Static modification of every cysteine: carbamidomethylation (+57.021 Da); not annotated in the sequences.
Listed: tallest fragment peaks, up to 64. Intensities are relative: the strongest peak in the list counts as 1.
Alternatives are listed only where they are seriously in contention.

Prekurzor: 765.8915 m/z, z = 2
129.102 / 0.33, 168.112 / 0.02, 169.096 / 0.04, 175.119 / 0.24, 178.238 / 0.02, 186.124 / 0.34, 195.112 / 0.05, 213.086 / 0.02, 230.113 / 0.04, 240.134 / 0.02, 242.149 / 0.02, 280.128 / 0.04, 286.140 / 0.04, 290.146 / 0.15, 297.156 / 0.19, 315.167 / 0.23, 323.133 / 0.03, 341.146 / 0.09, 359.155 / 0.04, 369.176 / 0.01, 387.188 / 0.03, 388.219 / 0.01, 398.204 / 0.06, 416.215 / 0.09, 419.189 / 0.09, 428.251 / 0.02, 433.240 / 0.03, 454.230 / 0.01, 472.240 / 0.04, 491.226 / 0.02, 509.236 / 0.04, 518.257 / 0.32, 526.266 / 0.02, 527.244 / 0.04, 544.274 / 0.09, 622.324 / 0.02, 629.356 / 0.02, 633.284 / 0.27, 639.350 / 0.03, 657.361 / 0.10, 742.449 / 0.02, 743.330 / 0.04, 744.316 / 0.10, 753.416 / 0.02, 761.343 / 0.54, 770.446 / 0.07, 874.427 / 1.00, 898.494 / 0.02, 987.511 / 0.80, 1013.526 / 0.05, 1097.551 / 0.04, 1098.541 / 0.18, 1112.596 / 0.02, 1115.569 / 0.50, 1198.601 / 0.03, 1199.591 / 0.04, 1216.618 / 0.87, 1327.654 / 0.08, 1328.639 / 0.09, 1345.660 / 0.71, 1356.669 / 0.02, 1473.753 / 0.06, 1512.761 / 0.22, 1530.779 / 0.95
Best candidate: GKETQLLQDVEDR (prob. 99%)
Modified residues: none
Chemical formula: C63H107N19O25
Calculated monoisotopic mass: 1529.7686 Da
Mass error: -0.1 ppm
Share of listed intensity explained: 90%
Backbone bonds with an ion: 12 of 12
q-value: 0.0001
Source protein: Succinate dehydrogenase [ubiquinone] iron-sulfur subunit, mitochondrial (LOC113494956, A0A7E5VLX4)
Location: 154-166
Organism: Trichoplusia ni
Neutral mass: 1529.768 Da
Peak annotations: b2-H2O at 168.112, b2-NH3 at 169.096, y1 at 175.119, b2 at 186.124, internal TQ at 230.113, internal QL at 242.149, y2 at 290.146, b3-H2O at 297.156, b3 at 315.167, internal ETQ-H2O at 341.146, internal ETQ at 359.155, a4 at 388.219, b4-H2O at 398.204, b4 at 416.215, y3 at 419.189, internal ETQL at 472.240, y4 at 518.257, b5-H2O at 526.266, b5-NH3 at 527.244, b5 at 544.274, y5 at 633.284, b6-H2O at 639.350, b6 at 657.361, a7 at 742.449, y6-H2O at 743.330, y6-NH3 at 744.316, b7-NH3 at 753.416, y6 at 761.343, b7 at 770.446, y7 at 874.427, b8 at 898.494, y8 at 987.511, b9 at 1013.526, y9-H2O at 1097.551, y9-NH3 at 1098.541, b10 at 1112.596, y9 at 1115.569, y10-H2O at 1198.601, y10-NH3 at 1199.591, y10 at 1216.618, y11-H2O at 1327.654, y11-NH3 at 1328.639, y11 at 1345.660, b12 at 1356.669, y12 at 1473.753, prec at 1530.779

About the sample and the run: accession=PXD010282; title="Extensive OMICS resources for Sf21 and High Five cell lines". The study covers Spodoptera frugiperda and Trichoplusia ni. Sample details: strain: High Five; material: cells; extract: tryptic peptides, high pH reversed-phase prefractionated; method: MaxQuant Andromeda peak list, HCD FTMS. The proteins had been digested by trypsin. Multiply charged fragments may be listed at their singly charged m/z, since the data were charge-deconvoluted.